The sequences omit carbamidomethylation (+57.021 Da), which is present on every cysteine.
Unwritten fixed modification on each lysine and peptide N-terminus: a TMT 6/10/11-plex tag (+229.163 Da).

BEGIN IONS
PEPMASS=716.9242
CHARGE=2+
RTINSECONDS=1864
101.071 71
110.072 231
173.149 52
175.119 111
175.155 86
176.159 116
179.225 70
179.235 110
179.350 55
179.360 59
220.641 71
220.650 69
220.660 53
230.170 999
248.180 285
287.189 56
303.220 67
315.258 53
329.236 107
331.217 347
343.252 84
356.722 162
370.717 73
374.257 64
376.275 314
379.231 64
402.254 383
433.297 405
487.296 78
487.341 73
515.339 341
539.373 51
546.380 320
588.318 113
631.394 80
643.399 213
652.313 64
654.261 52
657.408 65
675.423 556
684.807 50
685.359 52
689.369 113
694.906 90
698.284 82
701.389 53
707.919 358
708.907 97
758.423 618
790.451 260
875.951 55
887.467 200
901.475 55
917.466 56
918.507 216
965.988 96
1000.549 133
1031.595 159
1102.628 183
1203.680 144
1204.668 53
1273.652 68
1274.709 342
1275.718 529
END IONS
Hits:
1) TALQDELGK (99%)
Molecular formula: C57[13C]8H111N13[15N]2O20 | Error: -0.0 ppm | Bonds covered: 8 of 8 | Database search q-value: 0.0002 | Precursor neutral mass: 1431.834 Da | Order not fixed by the main ion series: none
Peak assignments: 230.170 [tag ion] | 758.423 [b5+] | 675.423 [y4+] | 433.297 [y2+] | 402.254 [b2+] | 707.919 [precursor-H2O++] | 331.217 [b1+] | 515.339 [b3+] | 546.380 [y3+] | 376.275 [y1+] | 790.451 [y5+] | 918.507 [y6+] | 643.399 [b4+] | 887.467 [b6+] | 1102.628 [y8+] | 1031.595 [y7+] | 1000.549 [b7+] | 487.341 [a3+] | 101.071 [immonium Q] | 303.220 [a1+] | 657.408 [y4-H2O+] | 374.257 [a2+] | 901.475 [y6-NH3+]

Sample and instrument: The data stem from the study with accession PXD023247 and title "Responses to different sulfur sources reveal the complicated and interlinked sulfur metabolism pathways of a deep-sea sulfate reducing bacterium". Sample species: Oceanidesulfovibrio marinus. The sample: run type: fraction series; strain: CS1; material: cells. The proteins underwent trypsin digestion. The fragmentation method was HCD, and the measurements were made on Q Exactive Plus.